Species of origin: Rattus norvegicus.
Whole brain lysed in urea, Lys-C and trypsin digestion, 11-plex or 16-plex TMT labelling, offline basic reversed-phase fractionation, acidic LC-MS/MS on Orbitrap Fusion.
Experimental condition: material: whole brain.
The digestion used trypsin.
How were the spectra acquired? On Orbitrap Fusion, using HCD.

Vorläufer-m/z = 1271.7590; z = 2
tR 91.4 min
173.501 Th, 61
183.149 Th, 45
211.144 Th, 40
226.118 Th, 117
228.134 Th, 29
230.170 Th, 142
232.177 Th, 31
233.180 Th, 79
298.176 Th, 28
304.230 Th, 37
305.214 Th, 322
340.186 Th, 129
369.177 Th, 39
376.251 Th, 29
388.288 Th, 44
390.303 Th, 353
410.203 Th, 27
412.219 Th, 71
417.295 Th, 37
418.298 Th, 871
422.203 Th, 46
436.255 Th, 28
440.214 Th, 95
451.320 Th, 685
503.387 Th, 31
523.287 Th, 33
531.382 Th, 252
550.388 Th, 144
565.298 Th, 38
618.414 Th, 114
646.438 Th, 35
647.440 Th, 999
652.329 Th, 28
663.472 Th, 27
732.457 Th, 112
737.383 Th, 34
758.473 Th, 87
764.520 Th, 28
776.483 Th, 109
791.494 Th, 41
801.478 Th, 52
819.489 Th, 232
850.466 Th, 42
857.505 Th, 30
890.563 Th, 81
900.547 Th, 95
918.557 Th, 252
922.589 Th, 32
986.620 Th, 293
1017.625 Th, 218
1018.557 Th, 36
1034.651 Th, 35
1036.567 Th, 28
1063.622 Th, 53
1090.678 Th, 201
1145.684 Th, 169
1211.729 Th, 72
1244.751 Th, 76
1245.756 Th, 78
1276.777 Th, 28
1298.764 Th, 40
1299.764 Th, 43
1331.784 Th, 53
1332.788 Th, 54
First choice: (+304.21)-LLSNSVVQVSPQPLEPVK(+304.21) (confidence 99%)
Calculated monoisotopic mass: 2541.5027 Da; Bonds covered: 15 of 17; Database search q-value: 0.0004; Protein: Coronin (Coro2a, A0A0G2QC56); Protein's organism: Rattus norvegicus
Explained peaks: 647.440 = y3+, 418.298 = b1+, 451.320 = y1+, 390.303 = a1+, 305.214 = cleaved tag, 986.620 = y6+, 918.557 = b6+, 531.382 = b2+, 819.489 = b5+, 1017.625 = b7+, 1145.684 = b8+, 550.388 = y2+, 340.186 = internal PLE, 226.118 = internal PQ, 618.414 = b3+, 732.457 = b4+, 776.483 = y4+, 900.547 = b6-H2O+, 758.473 = y4-H2O+, 890.563 = a6+, 1245.756 = b9+ 13C, 1244.751 = b9+, 1211.729 = y8+, 412.219 = internal QVSP, 1332.788 = b10+ 13C, 1331.784 = b10+, 801.478 = b5-H2O+, 183.149 = internal PL-CO, 1299.764 = y9+ 13C, 791.494 = a5+, 1298.764 = y9+, 211.144 = internal PL, 565.298 = internal PQPLE, 503.387 = a2+, 228.134 = internal VQ, 436.255 = internal PQPL, 410.203 = internal SPQP
Probably co-isolated: (+304.21)-IPPSSAPTVLSVPAGTTIVK(+304.21)/2 at m/z 1272.26, with 663.472 = y3+, 764.520 = y4+, 857.505 = b6+, 922.589 = y6+, 1090.678 = y8+, 1276.777 = y10+